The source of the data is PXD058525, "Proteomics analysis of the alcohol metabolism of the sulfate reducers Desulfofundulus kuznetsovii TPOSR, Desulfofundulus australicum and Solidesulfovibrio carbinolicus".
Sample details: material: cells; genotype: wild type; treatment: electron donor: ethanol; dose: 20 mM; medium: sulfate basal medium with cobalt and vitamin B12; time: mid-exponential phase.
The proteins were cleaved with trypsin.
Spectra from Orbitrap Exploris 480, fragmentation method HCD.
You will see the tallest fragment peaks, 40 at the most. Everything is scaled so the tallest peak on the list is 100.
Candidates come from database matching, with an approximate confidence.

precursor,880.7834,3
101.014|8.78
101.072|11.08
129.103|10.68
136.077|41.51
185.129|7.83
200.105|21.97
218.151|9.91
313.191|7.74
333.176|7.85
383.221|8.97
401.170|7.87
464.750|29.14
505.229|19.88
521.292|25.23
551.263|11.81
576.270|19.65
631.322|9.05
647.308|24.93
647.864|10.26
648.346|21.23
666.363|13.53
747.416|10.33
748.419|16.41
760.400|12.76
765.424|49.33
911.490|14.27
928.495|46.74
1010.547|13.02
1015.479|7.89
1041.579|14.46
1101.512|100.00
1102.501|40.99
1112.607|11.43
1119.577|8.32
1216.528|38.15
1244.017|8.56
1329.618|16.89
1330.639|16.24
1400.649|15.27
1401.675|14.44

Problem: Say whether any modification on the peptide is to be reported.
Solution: The answer is no.

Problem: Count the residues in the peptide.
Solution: 25 residues.

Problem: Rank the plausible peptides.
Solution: QHTLSVVYIAQALDPDELAAGDDAK
Match probability: 0.98

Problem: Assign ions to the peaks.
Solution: a1 (101.07) | y1-H2O (129.10) | imm Y (136.08) | internal-IA (185.13) | internal-AQ (200.11) | y2 (218.15) | internal-IAQ (313.19) | y3 (333.18) | b7++ (383.22) | b8++ (464.75) | y5 (505.23) | b9++ (521.29) | y11++ (551.26) | y6 (576.27) | y7 (647.31) | b6-H2O (648.35) | b6 (666.36) | b7-H2O (747.42) | y8 (760.40) | b7 (765.42) | b8 (928.50) | b9 (1041.58) | y11 (1101.51) | b10 (1112.61) | y12 (1216.53) | y13 (1329.62) | y14 (1400.65)

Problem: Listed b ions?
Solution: b6, b7, b8, b9 and b10.

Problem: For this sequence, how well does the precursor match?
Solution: From the calculated m/z, 880.7766, an error of +7.8 ppm follows.